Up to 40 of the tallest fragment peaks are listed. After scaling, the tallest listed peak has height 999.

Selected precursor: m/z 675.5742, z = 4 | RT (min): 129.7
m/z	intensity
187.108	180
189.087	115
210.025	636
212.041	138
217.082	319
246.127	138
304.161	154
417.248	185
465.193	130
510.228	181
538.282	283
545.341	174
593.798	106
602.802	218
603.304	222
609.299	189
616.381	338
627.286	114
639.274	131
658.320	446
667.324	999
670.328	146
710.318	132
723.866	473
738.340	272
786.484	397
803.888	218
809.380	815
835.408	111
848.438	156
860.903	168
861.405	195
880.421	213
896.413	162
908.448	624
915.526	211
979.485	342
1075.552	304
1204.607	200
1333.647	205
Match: VADSHVEAVANC[Carbamidomethyl]IEEC[Carbamidomethyl]EGLAKIER, very strong, 99%
Share of listed intensity explained: 76%
Protein's organism: Drosophila melanogaster
Measured neutral mass: 2698.268 Da
Order not fixed by the main ion series: V1-H5, G18-L19, E23-R24
Interpreted peaks:
187.108	180	?
189.087	115	?
210.025	636	?
212.041	138	?
217.082	319	?
246.127	138	?
304.161	154	y2
417.248	185	y3
465.193	130	?
510.228	181	b5
538.282	283	y9 2+
545.341	174	y4
593.798	106	y10-H2O 2+
602.802	218	y10 2+
603.304	222	y10 2+ iso1
609.299	189	b6
616.381	338	y5
627.286	114	b12 2+
639.274	131	?
658.320	446	y11-H2O 2+
667.324	999	y11 2+
670.328	146	?
710.318	132	?
723.866	473	y12 2+
738.340	272	b7
786.484	397	y7
803.888	218	y13 2+
809.380	815	b8
835.408	111	?
848.438	156	?
860.903	168	y14 2+
861.405	195	y14 2+ iso1
880.421	213	?
896.413	162	y15 2+
908.448	624	b9
915.526	211	y8
979.485	342	b10
1075.552	304	y9
1204.607	200	y10
1333.647	205	y11

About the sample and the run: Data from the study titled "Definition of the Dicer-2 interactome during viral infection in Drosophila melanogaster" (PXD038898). The origin of the sample is Drosophila melanogaster. Sample details: material: whole adult flies; extract: anti-GFP immunoprecipitate. Peptides were produced with trypsin as the protease. The instrument was Q Exactive.